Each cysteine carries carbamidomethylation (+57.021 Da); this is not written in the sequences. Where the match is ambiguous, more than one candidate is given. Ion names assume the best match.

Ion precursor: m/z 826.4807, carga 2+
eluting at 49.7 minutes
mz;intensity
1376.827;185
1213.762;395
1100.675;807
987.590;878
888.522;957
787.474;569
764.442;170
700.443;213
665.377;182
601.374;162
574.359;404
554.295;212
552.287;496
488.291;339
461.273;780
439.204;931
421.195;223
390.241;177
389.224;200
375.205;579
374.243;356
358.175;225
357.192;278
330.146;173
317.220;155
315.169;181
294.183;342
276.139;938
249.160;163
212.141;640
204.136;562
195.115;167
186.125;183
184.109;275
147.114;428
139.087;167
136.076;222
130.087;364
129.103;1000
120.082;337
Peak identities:
129.103 y1-H2O
130.087 y1-NH3
136.076 Imm-Y
147.114 y1
186.125 y2-H2O
204.136 y2
212.141 b2-CH4SO
276.139 b2
315.169 int. VTGG
317.220 y3
374.243 y4
375.205 b3-CH4SO
390.241 int. YIL
421.195 b3-H2O
439.204 b3
461.273 y5
488.291 b4-CH4SO
552.287 b4
574.359 y6
601.374 b5-CH4SO
665.377 b5
700.443 b6-CH4SO
764.442 b6
787.474 y9
888.522 y10
987.590 y11
1100.675 y12
1213.762 y13
1376.827 y14
Leading candidate: M[Oxidation]KYILVTGGVISGIGK - confident, 99%
Theoretical neutral mass: 1650.9379 Da | Intensity explained: 84% | Stretches of unproven order: M1-K2, G8-V10

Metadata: Organism of origin: Homo sapiens. The proteins were cleaved with trypsin. The fragments were produced by HCD.